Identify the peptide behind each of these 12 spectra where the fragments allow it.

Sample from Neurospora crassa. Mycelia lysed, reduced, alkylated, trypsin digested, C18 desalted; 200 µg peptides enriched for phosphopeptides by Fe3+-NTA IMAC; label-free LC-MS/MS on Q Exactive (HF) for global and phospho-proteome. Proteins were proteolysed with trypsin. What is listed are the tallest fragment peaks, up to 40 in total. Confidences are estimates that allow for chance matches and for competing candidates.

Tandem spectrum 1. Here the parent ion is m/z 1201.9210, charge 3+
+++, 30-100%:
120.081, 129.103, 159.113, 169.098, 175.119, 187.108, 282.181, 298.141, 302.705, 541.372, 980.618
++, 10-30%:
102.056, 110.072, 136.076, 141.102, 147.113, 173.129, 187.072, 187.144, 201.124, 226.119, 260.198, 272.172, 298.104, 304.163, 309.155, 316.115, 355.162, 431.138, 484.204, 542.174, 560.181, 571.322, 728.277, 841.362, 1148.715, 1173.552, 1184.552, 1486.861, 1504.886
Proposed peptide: S[+79.9663]VEGEEDIVDVTMGNTGSAKPTASPAPQTLPALLK
ID confidence: probable
Other possibilities: none
Peak identities:
102.056: imm(E)
129.103: y1-H2O
147.113: y1
169.098: b2-H3PO4
187.144: y3 2+
260.198: y2
282.181: int. LPA
298.104: int. EGE-H2O
298.141: b3-H3PO4
316.115: int. EGE
355.162: b4-H3PO4
484.204: b5-H3PO4
541.372: y5
728.277: b7-H3PO4
841.362: b8-H3PO4
980.618: y9
1148.715: y11
1486.861: y15-H2O
1504.886: y15

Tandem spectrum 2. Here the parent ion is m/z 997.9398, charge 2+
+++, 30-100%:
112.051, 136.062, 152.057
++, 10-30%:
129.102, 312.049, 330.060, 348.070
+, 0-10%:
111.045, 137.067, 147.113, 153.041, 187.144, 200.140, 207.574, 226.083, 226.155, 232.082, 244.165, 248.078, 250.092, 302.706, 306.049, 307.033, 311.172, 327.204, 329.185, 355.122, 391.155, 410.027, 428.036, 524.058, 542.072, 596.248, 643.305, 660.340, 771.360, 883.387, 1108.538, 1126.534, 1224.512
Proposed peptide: AKEDQAQPSVETDGNT[+79.9663]PK
ID confidence: probable
Other possibilities: none
Peak identities:
129.102: y1-H2O
147.113: y1
200.140: b2
226.155: y2-H2O
244.165: y2
311.172: b3-H2O
327.204: y3-H3PO4
329.185: b3
596.248: y5
643.305: b6
771.360: b7
1126.534: y11-H3PO4
1224.512: y11

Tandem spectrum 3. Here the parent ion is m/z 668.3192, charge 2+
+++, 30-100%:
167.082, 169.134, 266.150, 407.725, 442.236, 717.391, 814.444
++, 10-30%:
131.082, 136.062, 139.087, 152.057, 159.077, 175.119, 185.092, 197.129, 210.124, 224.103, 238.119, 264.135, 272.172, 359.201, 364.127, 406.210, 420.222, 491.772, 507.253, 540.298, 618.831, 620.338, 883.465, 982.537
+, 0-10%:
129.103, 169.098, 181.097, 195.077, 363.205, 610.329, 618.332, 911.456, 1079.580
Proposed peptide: GTPVS[+79.9663]PPLSSTGR
ID confidence: confident
Other possibilities: none
Peak identities:
131.082: a2
159.077: b2
169.134: int. PV-CO
175.119: y1
197.129: int. PV
238.119: b3-H2O
359.201: y7 2+
364.127: int. PVS[+79.9663]
407.725: y8 2+
420.222: y4
442.236: y9-H3PO4 2+
491.772: y10-H3PO4 2+
507.253: y5
540.298: y11-H3PO4 2+
618.332: b7-H3PO4
620.338: y6
717.391: y7
814.444: y8
883.465: y9-H3PO4
982.537: y10-H3PO4
1079.580: y11-H3PO4

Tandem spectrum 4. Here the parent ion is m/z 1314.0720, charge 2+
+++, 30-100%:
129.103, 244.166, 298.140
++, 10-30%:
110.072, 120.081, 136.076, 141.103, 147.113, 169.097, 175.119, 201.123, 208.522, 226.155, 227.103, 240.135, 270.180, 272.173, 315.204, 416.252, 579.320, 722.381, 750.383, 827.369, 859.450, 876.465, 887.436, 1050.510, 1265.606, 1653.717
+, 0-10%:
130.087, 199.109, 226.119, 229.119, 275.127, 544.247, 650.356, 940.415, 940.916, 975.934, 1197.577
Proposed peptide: GVLLDDHHYFS[+79.9663]EEEPEAYTAPK
ID confidence: confident
Other possibilities: none
Peak identities:
110.072: imm(H)
120.081: imm(F)
129.103: a2
130.087: y1-NH3
136.076: imm(Y)
141.103: int. AP-CO
147.113: y1
169.097: int. AP
199.109: int. EP-CO
201.123: int. LD-CO
226.155: y2-H2O
227.103: int. EP
229.119: int. LD
244.166: y2
270.180: b3
275.127: int. HH
298.140: int. PEA
315.204: y3
416.252: y4
579.320: y5
650.356: y6
722.381: a7
750.383: b7
827.369: b14-H3PO4 2+
859.450: a8
887.436: b8
940.415: b16-H3PO4 2+
940.916: b16-H3PO4 2+ isotope
975.934: b17-H3PO4 2+
1050.510: b9
1197.577: b10
1653.717: b14-H3PO4

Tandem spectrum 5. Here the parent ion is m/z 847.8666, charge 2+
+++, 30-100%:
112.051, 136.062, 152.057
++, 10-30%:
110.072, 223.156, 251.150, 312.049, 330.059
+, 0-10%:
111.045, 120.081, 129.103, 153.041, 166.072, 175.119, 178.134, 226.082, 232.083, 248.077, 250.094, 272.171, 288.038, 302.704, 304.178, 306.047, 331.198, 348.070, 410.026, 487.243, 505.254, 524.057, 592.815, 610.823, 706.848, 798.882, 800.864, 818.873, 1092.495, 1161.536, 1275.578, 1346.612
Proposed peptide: HLANS[+79.9663]PSYNSGSQPR
ID confidence: probable
Other possibilities: none
Peak identities:
110.072: imm(H)
175.119: y1
223.156: a2
251.150: b2
272.171: y2
304.178: b3-H2O
505.254: b5-H3PO4
798.882: p-H3PO4 2+
1092.495: y10
1161.536: y11-H3PO4
1275.578: y12-H3PO4
1346.612: y13-H3PO4

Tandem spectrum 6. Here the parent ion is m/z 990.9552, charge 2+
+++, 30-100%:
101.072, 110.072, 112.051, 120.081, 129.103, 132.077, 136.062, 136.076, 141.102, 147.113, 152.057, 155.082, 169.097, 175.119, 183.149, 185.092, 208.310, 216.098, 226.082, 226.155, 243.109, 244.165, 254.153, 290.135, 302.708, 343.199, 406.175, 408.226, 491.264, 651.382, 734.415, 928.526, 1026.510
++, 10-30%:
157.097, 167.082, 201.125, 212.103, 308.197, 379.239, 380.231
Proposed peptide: NQYTFDSVPPT[+79.9663]PGPGVPK
ID confidence: probable
Other possibilities: none
Peak identities:
101.072: imm(Q)
120.081: imm(F)
129.103: y1-H2O
136.076: imm(Y)
147.113: y1
212.103: int. GPG
226.082: b2-NH3
226.155: y2-H2O
243.109: b2
244.165: y2
406.175: b3
408.226: int. PGPGV
651.382: y7
734.415: y8-H3PO4
928.526: y10-H3PO4
1026.510: y10

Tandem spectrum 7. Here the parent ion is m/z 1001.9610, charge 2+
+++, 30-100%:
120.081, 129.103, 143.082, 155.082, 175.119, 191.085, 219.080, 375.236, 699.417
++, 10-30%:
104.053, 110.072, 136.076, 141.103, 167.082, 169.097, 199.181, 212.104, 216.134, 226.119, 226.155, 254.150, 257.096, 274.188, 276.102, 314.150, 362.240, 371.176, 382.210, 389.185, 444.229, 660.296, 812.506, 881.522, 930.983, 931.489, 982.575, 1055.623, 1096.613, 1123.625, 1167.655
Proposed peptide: SMLGMSMANTS[+79.9663]LPNISLR
ID confidence: probable
Other possibilities: none
Peak identities:
104.053: imm(M)
175.119: y1
191.085: a2
212.104: int. PN
219.080: b2
276.102: int. GMS
314.150: b3-H2O
371.176: b4-H2O
375.236: y3
389.185: b4
699.417: y6
812.506: y7
881.522: y8-H3PO4
982.575: y9-H3PO4
1096.613: y10-H3PO4
1167.655: y11-H3PO4

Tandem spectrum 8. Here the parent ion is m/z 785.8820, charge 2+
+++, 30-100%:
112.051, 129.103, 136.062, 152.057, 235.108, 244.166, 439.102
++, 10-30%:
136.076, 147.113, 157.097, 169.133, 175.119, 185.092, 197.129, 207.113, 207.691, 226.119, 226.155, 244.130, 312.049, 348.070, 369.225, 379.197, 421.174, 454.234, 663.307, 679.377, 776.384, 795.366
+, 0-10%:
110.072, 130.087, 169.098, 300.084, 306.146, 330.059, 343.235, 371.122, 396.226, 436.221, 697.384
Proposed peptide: YAADKNIPVSST[+79.9663]PK
ID confidence: possible
Other possibilities: YAADKNIPVS[+79.9663]STPK - unlikely; YAADKNIPVSS[+79.9663]TPK - unlikely
Peak identities, assuming the first:
129.103: y1-H2O
130.087: y1-NH3
136.076: imm(Y)
147.113: y1
207.113: a2
226.155: y2-H2O
235.108: b2
244.166: y2
306.146: b3
421.174: b4
663.307: b6
697.384: y7-H3PO4
795.366: y7

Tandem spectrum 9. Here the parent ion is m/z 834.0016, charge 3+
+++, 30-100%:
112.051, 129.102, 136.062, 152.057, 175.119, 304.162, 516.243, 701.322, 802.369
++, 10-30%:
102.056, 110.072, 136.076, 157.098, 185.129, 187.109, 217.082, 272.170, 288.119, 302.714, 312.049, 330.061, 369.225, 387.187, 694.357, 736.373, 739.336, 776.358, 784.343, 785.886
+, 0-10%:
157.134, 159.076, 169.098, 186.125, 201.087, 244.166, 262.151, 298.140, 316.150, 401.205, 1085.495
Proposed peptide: VSEAISEGGDAGDEDS[+79.9663]VTGQPDER
ID confidence: probable
Other possibilities: VSEAIS[+79.9663]EGGDAGDEDSVTGQPDER - unlikely
Peak identities, assuming the first:
102.056: imm(E)
169.098: b2-H2O
175.119: y1
187.109: b2
288.119: int. SEA
298.140: b3-H2O
304.162: y2
316.150: b3
387.187: b4
401.205: int. SEAI
516.243: y4
701.322: y6
802.369: y7
1085.495: y10-H3PO4

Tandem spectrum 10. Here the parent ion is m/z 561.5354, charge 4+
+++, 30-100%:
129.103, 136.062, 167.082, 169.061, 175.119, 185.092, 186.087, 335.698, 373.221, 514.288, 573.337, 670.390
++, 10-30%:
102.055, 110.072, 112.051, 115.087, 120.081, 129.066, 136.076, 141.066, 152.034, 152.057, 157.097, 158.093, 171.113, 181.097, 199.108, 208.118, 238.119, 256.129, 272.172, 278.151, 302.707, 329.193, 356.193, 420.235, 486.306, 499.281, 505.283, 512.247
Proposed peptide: GQPPRS[+79.9663]PTKTPSASTPSLPTR
ID confidence: unlikely
Other possibilities: GQPPRSPTKT[+79.9663]PSASTPSLPTR - unlikely; GQPPRSPTKTPS[+79.9663]ASTPSLPTR - unlikely; GQPPRSPTKTPSAST[+79.9663]PSLPTR - unlikely
Peak identities, assuming the first:
157.097: int. PS-CO
158.093: a2
167.082: int. PS-H2O
169.061: b2-NH3
171.113: int. PT-CO
175.119: y1
181.097: int. PT-H2O
185.092: int. PS
186.087: b2
199.108: int. PT
238.119: int. PSA-H2O
256.129: int. PSA
335.698: y6 2+
356.193: y3-NH3
373.221: y3
486.306: y4
514.288: y15 3+
573.337: y5
670.390: y6

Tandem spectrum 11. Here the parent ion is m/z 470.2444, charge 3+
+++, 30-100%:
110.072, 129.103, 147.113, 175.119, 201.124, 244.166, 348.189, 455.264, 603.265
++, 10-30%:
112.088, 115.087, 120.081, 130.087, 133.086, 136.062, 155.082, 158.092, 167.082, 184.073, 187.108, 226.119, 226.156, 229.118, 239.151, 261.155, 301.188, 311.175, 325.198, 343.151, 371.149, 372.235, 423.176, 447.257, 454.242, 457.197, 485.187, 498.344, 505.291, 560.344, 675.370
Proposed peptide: VRS[+79.9663]PTLDLVSNK
ID confidence: confident
Other possibilities: none
Peak identities:
112.088: imm(R-NH3)
120.081: b2-NH3 2+
129.103: y1-H2O
130.087: y1-NH3
147.113: y1
239.151: b2-NH3
261.155: y2
325.198: b3-H3PO4
348.189: y3
423.176: b3
447.257: y4
560.344: y5
603.265: b5-H2O
675.370: y6

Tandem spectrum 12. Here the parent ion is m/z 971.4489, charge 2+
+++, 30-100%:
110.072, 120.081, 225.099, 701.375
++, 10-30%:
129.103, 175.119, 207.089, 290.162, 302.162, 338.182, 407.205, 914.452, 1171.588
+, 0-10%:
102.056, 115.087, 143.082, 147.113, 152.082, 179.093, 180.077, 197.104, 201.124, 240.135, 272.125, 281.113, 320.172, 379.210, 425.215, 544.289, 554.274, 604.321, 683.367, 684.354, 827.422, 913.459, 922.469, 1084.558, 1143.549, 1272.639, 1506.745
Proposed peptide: HSISFTSGLSGS[+79.9663]PPGAGFR
ID confidence: probable
Other possibilities: none
Peak identities:
110.072: imm(H)
120.081: imm(F)
175.119: y1
197.104: a2
201.124: int. SI
207.089: b2-H2O
225.099: b2
320.172: b3-H2O
338.182: b3
379.210: y3
407.205: b4-H2O
425.215: b4
554.274: b5-H2O
604.321: y6
684.354: y7-NH3
701.375: y7
827.422: y9-H3PO4
914.452: y10-H3PO4
1084.558: y12-H3PO4
1143.549: b12-H3PO4
1171.588: y13-H3PO4
1272.639: y14-H3PO4
1506.745: y16-H3PO4